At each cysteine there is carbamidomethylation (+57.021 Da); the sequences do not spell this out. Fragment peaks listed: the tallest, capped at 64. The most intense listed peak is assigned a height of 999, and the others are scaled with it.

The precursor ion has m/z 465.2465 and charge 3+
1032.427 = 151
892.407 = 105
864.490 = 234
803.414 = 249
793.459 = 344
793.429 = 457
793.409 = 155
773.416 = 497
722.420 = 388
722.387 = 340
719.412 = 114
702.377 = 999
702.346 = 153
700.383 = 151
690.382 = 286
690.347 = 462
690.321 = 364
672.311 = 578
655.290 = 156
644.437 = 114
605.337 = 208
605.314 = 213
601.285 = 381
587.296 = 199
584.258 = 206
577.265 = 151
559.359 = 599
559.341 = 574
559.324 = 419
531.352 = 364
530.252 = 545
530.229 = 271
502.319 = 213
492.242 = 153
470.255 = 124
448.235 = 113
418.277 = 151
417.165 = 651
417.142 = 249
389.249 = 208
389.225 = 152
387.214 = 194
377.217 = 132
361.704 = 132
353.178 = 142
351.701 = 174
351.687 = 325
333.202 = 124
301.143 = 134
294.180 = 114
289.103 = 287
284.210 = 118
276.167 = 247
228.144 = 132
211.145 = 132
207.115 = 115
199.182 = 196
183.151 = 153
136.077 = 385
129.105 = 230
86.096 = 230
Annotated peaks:
m/z 86.10: immonium L/I
m/z 136.08: immonium Y
m/z 361.70: y6(2+)
m/z 502.32: y4
m/z 530.23: b4
m/z 559.34: y5
m/z 584.26: b5-NH3
m/z 601.29: b5
m/z 655.29: b6-NH3
m/z 672.31: b6
m/z 722.42: y6
m/z 793.46: y7
m/z 864.49: y8
m/z 892.41: b8
Call: CQQLAAYGILEK [very likely]
Monoisotopic mass: 1392.7071 Da
Share of listed intensity explained: 26%
From protein: COP9 signalosome complex subunit 4 (COPS4, Q9BT78)
Protein's organism: Homo sapiens
Neutral mass: 1392.718 Da
Order not fixed by the main ion series: C1-L4, I9-K12

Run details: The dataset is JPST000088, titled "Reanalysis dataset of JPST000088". Derived from Homo sapiens. Raw data were re-searched with three search engines and a combined score under target-decoy FDR control. Runs are repeated analyses of the same fibroblast line, with no experimental groups. The digestion used trypsin. Acquired on TripleTOF 5600.